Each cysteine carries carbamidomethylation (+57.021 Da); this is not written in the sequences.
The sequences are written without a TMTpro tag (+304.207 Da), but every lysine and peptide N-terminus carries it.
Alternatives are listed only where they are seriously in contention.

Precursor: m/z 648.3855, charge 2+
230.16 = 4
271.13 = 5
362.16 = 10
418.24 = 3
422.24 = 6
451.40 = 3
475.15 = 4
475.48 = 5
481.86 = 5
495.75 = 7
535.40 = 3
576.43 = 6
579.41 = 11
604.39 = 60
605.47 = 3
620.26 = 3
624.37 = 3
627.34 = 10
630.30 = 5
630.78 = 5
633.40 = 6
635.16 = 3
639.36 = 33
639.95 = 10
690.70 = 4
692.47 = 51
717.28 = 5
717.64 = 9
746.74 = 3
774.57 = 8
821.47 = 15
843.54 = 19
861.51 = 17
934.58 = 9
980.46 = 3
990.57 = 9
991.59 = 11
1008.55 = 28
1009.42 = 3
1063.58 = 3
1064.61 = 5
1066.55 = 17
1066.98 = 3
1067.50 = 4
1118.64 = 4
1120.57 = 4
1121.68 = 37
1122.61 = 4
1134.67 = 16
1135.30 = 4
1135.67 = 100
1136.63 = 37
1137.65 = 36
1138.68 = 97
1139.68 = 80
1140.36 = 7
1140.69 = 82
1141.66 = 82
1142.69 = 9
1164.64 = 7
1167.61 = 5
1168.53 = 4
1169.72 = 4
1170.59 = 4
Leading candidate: GLELGSFIR 99%
Elemental formula: C53[13C]7H99N13[15N]2O16; Calculated mass: 1294.7570 Da; Backbone bonds with an ion: 8 of 8; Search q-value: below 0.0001; From protein: Ribonuclease 3 (rnc, A0A291QGE3); Neutral mass: 1294.756 Da; Stretches of unproven order: none
What each peak is: b3 (604.39), y6 (692.47), b8 (1121.68), precursor-H2O++ (639.36), b7 (1008.55), b6-H2O (843.54), b6 (861.51), y7 (821.47), b7-NH3 (991.59), y5 (579.41), b1 (362.16), y8 (934.58), b7-H2O (990.57), b4 (717.64), b5 (774.57), a3 (576.43), y2-NH3 (271.13), b2 (475.48), b8 isotope (1122.61), y3-NH3 (418.24), b3 isotope (605.47), b7 isotope (1009.42)

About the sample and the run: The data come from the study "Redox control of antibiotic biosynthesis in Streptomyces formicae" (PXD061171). The sample under study is from Streptomyces formicae. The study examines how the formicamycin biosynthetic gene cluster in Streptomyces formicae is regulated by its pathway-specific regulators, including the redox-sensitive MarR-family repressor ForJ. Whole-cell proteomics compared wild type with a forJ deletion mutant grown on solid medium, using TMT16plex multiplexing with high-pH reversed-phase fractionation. Sample details: material: whole-cell biomass; medium: SFM agar; time: 5 days growth. Protease: trypsin. Instrument and fragmentation method: Orbitrap Eclipse, CID. Expect fragment mass errors of up to 0.5 m/z.